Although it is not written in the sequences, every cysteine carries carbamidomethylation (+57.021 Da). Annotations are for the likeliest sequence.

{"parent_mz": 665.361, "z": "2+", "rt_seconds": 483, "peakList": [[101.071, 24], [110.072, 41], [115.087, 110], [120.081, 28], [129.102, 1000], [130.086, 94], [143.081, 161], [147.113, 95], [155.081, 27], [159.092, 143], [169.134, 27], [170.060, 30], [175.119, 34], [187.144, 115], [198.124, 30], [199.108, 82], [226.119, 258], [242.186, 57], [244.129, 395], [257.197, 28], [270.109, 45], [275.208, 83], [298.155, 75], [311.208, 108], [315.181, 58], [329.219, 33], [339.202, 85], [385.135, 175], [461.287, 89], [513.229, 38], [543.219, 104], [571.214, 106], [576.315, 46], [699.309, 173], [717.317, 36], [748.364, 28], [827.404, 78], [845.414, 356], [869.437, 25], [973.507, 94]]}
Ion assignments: y1 +K at 147.113 | y2 +K at 275.208 | y3 +W at 461.287 | y4 +D at 576.315 | y6 +GD at 748.364 | y7 +P at 845.414 | y8 +K at 973.507 | b2 +AA at 143.081 | b3 +T at 244.129 | b9 at 869.437 | y1-H2O at 129.102 | y1-NH3 at 130.086 | y2-H2O at 257.197 | y7-H2O at 827.404 | b3-H2O at 226.119 | b4-H2O at 339.202 | a2 at 115.087 | internal-PG at 155.081 | internal-IK at 242.186 | internal-PGD at 270.109 | internal-WK at 315.181 | internal-PGDD at 385.135 | internal-PGDDW at 571.214 | internal-PGDDWK at 699.309 | W immonium at 159.092
Peptide candidates:
1. AATIKPGDDWKK - 99%
Molecular formula: C60H96N16O18
Cleavages seen: 9 of 11
Protein match: Probable ATP-dependent RNA helicase DDX6 (Ddx6, P54823)
Taxon: Mus musculus
Precursor neutral mass: 1328.707 Da

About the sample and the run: The sample originates from Mus musculus. Experimental condition: extract: DDX6 immunoprecipitation. Digested with trypsin. Mass spectrometer Q Exactive HF, fragmentation HCD.